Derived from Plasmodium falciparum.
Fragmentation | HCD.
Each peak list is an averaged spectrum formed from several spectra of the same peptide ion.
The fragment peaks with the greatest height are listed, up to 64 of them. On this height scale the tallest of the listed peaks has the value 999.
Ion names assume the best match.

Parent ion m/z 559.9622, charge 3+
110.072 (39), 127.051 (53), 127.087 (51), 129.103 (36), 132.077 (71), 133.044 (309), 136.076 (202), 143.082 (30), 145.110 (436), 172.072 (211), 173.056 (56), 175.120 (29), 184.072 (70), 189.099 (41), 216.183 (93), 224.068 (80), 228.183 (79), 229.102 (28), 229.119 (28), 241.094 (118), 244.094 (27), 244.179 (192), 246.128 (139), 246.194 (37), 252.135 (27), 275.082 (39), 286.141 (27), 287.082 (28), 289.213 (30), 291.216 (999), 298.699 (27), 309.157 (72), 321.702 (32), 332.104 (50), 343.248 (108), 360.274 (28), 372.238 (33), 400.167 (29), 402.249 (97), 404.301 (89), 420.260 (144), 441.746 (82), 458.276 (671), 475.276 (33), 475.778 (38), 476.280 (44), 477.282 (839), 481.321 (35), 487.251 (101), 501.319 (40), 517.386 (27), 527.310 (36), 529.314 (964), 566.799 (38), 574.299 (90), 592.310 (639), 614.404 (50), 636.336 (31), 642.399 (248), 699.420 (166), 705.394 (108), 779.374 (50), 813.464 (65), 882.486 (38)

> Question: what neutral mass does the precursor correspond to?
1676.865 Da, i.e. (m/z − 1.00728) × 3.

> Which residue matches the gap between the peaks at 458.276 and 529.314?
Gap 71.038: alanine (A), residue mass 71.037.

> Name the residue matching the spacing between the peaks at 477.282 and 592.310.
Gap 115.028: aspartate (D), residue mass 115.027.

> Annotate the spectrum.
- y1 +K(itraq4), 291.216
- y2 +E, 420.260
- y3 +G, 477.282
- y4 +D, 592.310
- y5 +I, 705.394
- b1 +(itraq4)-V, 244.179
- b2 +V, 343.248
- b3 +D, 458.276
- b4 +A, 529.314
- b5 +L, 642.399
- b6 +G, 699.420
- b7 +N, 813.464
- y2-H2O, 402.249
- y4-H2O, 574.299
- a1, 216.183
- a4, 501.319
- a5, 614.404
- int GN, 172.072
- int DG, 173.056
- int ID, 229.119
- int NC(cam), 275.082
- int VDA, 286.141
- int GNC(cam), 332.104
- Imm-C(cam), 133.044
- tag ion, 145.110

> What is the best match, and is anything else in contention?
(itraq4)-VVDALGNC(cam)IDGEK(itraq4), probability 99%

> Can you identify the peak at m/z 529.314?
m/z 529.314 = b4; the first 4 residues (VVDA), charge 1+.

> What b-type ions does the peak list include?
b1, b2, b3, b4, b5, b6 and b7.

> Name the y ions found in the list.
y1, y2, y3, y4 and y5.